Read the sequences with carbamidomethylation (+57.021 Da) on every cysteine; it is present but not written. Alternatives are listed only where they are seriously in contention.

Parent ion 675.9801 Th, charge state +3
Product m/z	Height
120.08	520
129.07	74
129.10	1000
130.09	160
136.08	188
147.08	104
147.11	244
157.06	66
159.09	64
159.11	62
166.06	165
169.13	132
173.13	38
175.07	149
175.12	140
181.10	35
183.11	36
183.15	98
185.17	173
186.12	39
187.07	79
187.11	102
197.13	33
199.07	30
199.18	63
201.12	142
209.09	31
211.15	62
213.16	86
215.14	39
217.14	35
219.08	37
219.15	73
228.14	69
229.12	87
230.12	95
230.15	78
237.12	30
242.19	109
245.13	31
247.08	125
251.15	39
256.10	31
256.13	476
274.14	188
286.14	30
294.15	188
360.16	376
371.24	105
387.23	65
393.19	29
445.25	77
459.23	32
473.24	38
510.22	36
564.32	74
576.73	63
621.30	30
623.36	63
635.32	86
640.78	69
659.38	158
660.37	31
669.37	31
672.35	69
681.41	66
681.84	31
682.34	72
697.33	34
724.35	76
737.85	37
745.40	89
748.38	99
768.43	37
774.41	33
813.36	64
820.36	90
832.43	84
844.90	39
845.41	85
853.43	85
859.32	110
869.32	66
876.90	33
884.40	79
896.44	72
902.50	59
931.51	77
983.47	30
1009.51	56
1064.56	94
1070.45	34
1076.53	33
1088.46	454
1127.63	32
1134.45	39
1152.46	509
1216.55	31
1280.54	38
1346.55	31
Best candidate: SSVLMDIKPWDDETDM[Oxidation]K (confidence 99%)
PTMs: oxidation on M16
Theoretical neutral mass: 2024.9071 Da
Precursor mass error: +5.6 ppm
Stretches of unproven order: M5-D6, P9-W10, D11-E13, T14-D15
Peak assignments: y1-H2O at 129.10, y1-NH3 at 130.09, a2 at 147.08, y1 at 147.11, b2-H2O at 157.06, W immonium at 159.09, b2 at 175.07, y2-CH4SO at 230.15, b3-H2O at 256.13, b3 at 274.14, y2 at 294.15, LMD internal at 360.16, b4 at 387.23, VLMD internal at 459.23, LMDI internal at 473.24, y4 at 510.22, y9++ at 576.73, y10++ at 640.78, y11++ at 697.33, y13++ at 820.36, y14-CH4SO++ at 844.90, y7 at 869.32, y14++ at 876.90, y9-CH4SO at 1088.46, y9-H2O at 1134.45, y9 at 1152.46, y10 at 1280.54

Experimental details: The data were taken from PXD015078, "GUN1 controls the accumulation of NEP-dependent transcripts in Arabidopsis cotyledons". Source organism: Arabidopsis thaliana. Soluble proteins from ground 6 DAS seedlings in HEPES buffer, short SDS-PAGE, in-gel trypsin digestion; nanoLC on a 40 cm C18 column, 60 min gradient, Q Exactive HF DDA (top 30). The sample: strain: Col-0; genotype: wild type; material: seedlings (cotyledons); treatment: lincomycin; time: 6 days after sowing; extract: soluble protein fraction. Peptides were generated by digestion with trypsin.